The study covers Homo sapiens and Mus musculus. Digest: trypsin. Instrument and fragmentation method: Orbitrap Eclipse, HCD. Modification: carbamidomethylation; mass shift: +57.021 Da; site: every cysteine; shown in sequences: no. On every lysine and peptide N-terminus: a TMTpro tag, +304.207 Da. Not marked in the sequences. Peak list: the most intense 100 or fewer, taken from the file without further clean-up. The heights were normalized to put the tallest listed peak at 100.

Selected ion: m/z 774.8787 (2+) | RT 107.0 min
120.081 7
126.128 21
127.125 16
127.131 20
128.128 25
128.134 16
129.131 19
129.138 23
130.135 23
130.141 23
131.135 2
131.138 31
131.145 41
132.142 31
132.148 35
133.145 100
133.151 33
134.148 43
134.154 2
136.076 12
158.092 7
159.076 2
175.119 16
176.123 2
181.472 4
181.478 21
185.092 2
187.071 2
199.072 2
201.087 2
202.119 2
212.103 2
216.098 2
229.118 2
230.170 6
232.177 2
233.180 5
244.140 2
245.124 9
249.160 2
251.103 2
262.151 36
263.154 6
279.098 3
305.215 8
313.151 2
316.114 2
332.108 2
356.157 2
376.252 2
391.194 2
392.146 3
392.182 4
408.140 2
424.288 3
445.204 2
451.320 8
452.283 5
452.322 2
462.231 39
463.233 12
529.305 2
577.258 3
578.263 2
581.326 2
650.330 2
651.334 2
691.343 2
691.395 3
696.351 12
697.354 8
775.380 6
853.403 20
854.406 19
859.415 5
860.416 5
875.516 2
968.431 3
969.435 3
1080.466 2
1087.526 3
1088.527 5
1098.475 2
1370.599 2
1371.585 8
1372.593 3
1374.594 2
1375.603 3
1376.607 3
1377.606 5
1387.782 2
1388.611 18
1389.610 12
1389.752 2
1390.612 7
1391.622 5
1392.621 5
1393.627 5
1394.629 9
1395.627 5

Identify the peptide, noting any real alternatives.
{"FEDYLN(deam)AESR": "99%"}

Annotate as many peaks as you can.
120.081 -> immonium F, 126.128 -> reporter ion, 127.125 -> reporter ion, 127.131 -> reporter ion, 128.128 -> reporter ion, 128.134 -> reporter ion, 129.131 -> reporter ion, 129.138 -> reporter ion, 130.135 -> reporter ion, 130.141 -> reporter ion, 131.135 -> reporter ion, 131.138 -> reporter ion, 131.145 -> reporter ion, 132.142 -> reporter ion, 132.148 -> reporter ion, 133.145 -> reporter ion, 133.151 -> reporter ion, 134.148 -> reporter ion, 134.154 -> reporter ion, 136.076 -> immonium Y, 158.092 -> y1-NH3, 159.076 -> int. N(deam)A-CO, 175.119 -> y1, 176.123 -> y1 isotope, 187.071 -> int. N(deam)A, 201.087 -> int. AE, 229.118 -> int. LN(deam), 244.140 -> y2-H2O, 245.124 -> y2-NH3, 251.103 -> int. DY-CO, 262.151 -> y2, 263.154 -> y2 isotope, 279.098 -> int. DY, 305.215 -> intact tag, 316.114 -> int. N(deam)AE, 391.194 -> y3, 392.182 -> int. DYL, 408.140 -> int. EDY, 424.288 -> a1, 445.204 -> y4-NH3, 452.283 -> b1, 462.231 -> y4, 463.233 -> y4 isotope, 577.258 -> y5, 578.263 -> y5 isotope, 581.326 -> b2, 696.351 -> b3, 697.354 -> b3 isotope, 853.403 -> y7, 854.406 -> y7 isotope, 859.415 -> b4, 860.416 -> b4 isotope, 968.431 -> y8, 969.435 -> y8 isotope, 1087.526 -> b6

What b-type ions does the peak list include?
b1, b2, b3, b4 and b6.